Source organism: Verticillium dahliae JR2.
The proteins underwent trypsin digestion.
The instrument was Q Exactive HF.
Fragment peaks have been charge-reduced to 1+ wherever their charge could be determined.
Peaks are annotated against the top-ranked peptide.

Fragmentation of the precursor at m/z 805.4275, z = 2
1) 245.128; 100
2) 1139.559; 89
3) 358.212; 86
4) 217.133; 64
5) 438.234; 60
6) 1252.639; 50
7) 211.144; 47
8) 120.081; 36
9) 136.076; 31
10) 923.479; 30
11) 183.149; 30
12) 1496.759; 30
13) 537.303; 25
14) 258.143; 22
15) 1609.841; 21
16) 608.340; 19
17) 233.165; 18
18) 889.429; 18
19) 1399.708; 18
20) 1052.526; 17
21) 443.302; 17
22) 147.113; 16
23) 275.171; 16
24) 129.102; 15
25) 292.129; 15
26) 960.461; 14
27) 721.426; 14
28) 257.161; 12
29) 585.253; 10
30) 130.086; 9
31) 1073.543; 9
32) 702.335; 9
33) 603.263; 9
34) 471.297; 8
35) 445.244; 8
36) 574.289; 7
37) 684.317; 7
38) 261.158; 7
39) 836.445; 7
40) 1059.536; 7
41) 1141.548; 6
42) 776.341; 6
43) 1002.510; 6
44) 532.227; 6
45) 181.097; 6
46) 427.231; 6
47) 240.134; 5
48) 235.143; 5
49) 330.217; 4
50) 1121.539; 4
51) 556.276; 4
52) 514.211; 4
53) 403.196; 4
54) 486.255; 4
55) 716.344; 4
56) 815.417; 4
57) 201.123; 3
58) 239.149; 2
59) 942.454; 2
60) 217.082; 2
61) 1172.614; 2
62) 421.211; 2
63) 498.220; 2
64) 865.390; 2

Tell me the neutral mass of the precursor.
The value is 1608.840 Da, the product of (m/z − 1.00728) and 2.

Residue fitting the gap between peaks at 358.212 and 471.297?
Subtraction gives 113.085, which matches the residue mass of leucine or isoleucine (L/I) (113.084).

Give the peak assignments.
ion	m/z
imm. F	120.081
y1-H2O	129.102
y1-NH3	130.086
imm. Y	136.076
y1	147.113
a2	183.149
IS internal	201.123
b2	211.144
SE internal	217.082
PF-CO internal	217.133
FI-CO internal	233.165
PF internal	245.128
y2-H2O	257.161
y2-NH3	258.143
FI internal	261.158
y2	275.171
YQ internal	292.129
a3	330.217
b3	358.212
y3-NH3	421.211
y3	438.234
a4	443.302
PFIS internal	445.244
b4	471.297
y4	537.303
PFISE internal	574.289
y5	608.340
y6	721.426
y7	836.445
b8	889.429
y8	923.479
b9	1002.510
y9	1052.526
b10	1073.543
y10-H2O	1121.539
y10	1139.559
b11	1172.614
y11	1252.639
y12	1399.708
y13	1496.759
precursor	1609.841

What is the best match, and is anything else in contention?
* IPFISESDLAVYQK [very strong]

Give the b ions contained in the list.
b2, b3, b4, b8, b9, b10 and b11.

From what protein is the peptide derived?
Dipeptidyl peptidase 3 (BJF96_g4830, A0AA44WMJ2), residues 421 to 434.